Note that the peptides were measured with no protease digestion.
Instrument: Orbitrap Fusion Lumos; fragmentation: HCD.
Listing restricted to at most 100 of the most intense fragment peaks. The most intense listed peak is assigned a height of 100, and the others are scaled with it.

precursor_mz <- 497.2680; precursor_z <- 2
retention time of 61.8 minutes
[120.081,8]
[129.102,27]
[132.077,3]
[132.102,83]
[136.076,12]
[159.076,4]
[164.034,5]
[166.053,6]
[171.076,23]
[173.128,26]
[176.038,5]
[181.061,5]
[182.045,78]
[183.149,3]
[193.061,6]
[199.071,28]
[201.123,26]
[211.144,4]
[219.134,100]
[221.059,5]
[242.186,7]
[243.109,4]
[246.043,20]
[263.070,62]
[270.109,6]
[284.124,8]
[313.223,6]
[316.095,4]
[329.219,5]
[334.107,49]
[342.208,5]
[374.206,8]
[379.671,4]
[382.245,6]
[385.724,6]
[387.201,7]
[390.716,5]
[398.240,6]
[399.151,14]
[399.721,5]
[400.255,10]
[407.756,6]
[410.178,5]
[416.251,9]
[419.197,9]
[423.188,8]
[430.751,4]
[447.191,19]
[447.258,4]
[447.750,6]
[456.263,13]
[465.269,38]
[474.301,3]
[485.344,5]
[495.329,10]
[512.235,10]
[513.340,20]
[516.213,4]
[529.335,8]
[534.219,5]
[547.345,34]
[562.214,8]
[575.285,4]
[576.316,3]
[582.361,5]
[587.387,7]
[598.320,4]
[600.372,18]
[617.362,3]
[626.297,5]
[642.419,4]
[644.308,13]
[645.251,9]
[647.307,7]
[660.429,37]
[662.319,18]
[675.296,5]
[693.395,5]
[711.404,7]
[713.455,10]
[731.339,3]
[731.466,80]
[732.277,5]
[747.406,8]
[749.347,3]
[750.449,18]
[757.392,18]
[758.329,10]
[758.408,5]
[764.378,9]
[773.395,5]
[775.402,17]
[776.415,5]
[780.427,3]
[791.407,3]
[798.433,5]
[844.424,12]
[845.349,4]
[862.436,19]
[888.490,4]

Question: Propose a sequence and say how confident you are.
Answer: DM[Oxidation]ALKSLSL - 99%

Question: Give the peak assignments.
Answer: y2+ = 219.134; y1+ = 132.102; y7+ = 731.466; b2+ = 263.070; b3+ = 334.107; parent-CH4SO++ = 465.269; y6+ = 660.429; y5+ = 547.345; b2-CH4SO+ = 199.071; y2-H2O+ = 201.123; b8+ = 862.436; b4+ = 447.191; b6+ = 662.319; b7-H2O+ = 757.392; b7+ = 775.402; b6-H2O+ = 644.308; b8-H2O+ = 844.424; internal ALKS = 400.255; y7-H2O+ = 713.455; internal KSLS = 416.251; a4+ = 419.197; y5-H2O+ = 529.335; a7+ = 747.406; b7-CH4SO+ = 711.404; internal LK = 242.186; b3-CH4SO+ = 270.109; internal ALK = 313.223; internal LKS = 329.219; b8-CH4SO+ = 798.433; b6-CH4SO+ = 598.320; b3-H2O+ = 316.095; y6-H2O+ = 642.419; y8-H2O++ = 430.751; b5+ = 575.285

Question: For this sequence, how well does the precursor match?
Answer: Referenced to the computed m/z of 497.2679, the error is +0.2 ppm.

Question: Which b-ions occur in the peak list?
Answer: b2, b3, b4, b5, b6, b7 and b8.

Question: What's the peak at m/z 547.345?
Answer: m/z 547.345 is assigned as y5+, that is, the last 5 residues (KSLSL), charge 1+.